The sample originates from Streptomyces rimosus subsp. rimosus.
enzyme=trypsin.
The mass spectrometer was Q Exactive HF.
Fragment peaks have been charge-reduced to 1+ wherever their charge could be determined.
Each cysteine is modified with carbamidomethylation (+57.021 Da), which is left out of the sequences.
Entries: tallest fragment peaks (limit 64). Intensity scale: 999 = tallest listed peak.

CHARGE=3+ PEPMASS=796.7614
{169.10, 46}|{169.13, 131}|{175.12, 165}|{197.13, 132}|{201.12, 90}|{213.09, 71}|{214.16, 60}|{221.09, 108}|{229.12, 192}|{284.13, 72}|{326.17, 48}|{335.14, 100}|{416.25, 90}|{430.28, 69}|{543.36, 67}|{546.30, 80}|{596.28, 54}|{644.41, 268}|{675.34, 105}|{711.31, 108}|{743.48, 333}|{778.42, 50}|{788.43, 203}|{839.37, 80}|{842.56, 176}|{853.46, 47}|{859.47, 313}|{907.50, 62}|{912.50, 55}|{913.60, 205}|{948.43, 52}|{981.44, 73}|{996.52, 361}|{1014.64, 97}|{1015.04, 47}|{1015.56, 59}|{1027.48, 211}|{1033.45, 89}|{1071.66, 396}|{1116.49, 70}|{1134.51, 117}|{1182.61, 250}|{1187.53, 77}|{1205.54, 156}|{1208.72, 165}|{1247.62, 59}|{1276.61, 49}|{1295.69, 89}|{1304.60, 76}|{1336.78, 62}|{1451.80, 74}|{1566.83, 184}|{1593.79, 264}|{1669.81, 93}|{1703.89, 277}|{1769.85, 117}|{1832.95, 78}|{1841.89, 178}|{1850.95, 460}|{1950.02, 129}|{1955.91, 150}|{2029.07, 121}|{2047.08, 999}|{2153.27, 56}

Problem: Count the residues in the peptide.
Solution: 22 amino acid residues.

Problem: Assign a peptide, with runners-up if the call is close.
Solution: LDIPVFHDDQHGTAVVTLAALR
Reliability: 99%

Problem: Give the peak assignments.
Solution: 2047.08 [y19] | 1850.95 [y17] | 1071.66 [y11] | 743.48 [y7] | 1703.89 [y16] | 644.41 [y6] | 229.12 [b2] | 1566.83 [y15] | 175.12 [y1] | 1208.72 [y12] | 197.13 [internal PV] | 169.13 [internal PV-CO] | 1950.02 [y18] | 2029.07 [y19-H2O] | 711.31 [internal PVFHDD] | 1014.64 [y10] | 201.12 [a2] | 1832.95 [y17-H2O] | 1451.80 [y14] | 430.28 [y4] | 543.36 [y5] | 1336.78 [y13] | 596.28 [internal PVFHD] | 326.17 [internal DIP] | 1015.04 [y19-H2O^2]

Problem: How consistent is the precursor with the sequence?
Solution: Theoretical m/z 796.7605; mass error +1.1 ppm.

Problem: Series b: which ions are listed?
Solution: b2.

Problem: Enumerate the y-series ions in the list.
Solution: y1, y4, y5, y6, y7, y10, y11, y12, y13, y14, y15, y16, y17, y18 and y19.